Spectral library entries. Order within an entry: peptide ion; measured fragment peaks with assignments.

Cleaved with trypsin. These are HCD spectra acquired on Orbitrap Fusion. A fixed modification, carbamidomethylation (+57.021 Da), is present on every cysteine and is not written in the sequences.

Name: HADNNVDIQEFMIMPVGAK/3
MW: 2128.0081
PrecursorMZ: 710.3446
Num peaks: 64
169.133 9
173.463 51
175.118 12
183.112 10
185.164 12
187.107 10
199.180 13
200.139 16 y2-H2O+
201.123 26 y2-NH3+
207.112 14
215.138 12
217.134 13
228.133 26 VGA internal
229.118 12 DI internal
235.107 21
241.081 10
242.149 14 IQ internal
245.129 19
249.123 10
258.108 33 QE internal
263.138 40
275.171 23 y3+
285.155 13
300.154 20
314.170 14
325.186 11 PVGA internal
339.201 11
348.191 16
358.211 11 y7++
371.192 10 IQE internal
410.206 14
471.292 100 y5+
552.215 24 b5+
556.228 11
568.750 13 b10++
602.332 61 y6+
603.326 29
651.283 21 b6+
700.890 9
715.416 54 y7+
715.626 10
715.877 11
716.630 14
766.310 65 b7+
768.306 10
769.319 16
770.323 43
846.456 49 y8+
848.438 14
879.394 29 b8+
882.401 10
883.406 16
959.444 29
992.574 13
993.524 50 y9+
1007.452 10 b9+
1034.567 30
1072.529 10
1073.531 11
1122.567 25 y10+
1136.488 18 b10+
1140.508 12
1190.655 11
1287.569 9
Probability correct: 0.99

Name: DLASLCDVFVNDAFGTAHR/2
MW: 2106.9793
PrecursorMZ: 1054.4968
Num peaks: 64
163.112 3
173.128 6
173.464 7
175.119 24 y1+
183.149 5
201.123 40 a2+
211.144 4
215.139 4
229.118 37 b2+
254.150 8
263.139 4
272.160 4 a3+
274.122 4 LC internal
276.065 16 CD internal
282.145 4 b3-H2O+
298.139 5
300.155 30 b3+
312.177 13 y2+
347.138 4
361.154 3 SLC internal
368.218 4
369.177 41 b4-H2O+
375.133 12 CDV internal
383.215 9 y3+
387.187 24 b4+
389.149 12 LCD internal
411.224 9
454.266 5
458.171 4
472.277 4 a5+
476.181 12 SLCD internal
482.261 21 b5-H2O+
484.263 6 y4+
488.218 4 LCDV internal
500.271 8 b5+
522.201 5 CDVF internal
541.284 25 y5+
547.218 5
557.240 5
575.247 4
660.302 4 b6+
688.352 15 y6+
759.389 43 y7+
775.330 7 b7+
856.389 6 b8-H2O+
874.411 20
905.423 4
971.435 7 y9-NH3+
988.458 63 y9+
1046.533 4
1070.504 4 y10-NH3+
1087.526 55 y10+
1175.644 4
1216.584 3
1217.573 9
1234.595 100
1333.663 30 y12+
1431.673 3 y13-NH3+
1434.788 6
1448.690 36 y13+
1591.699 7 y14-NH3+
1608.720 48 y14+
1721.804 9 y15+
1808.837 8 y16+
Probability correct: 0.99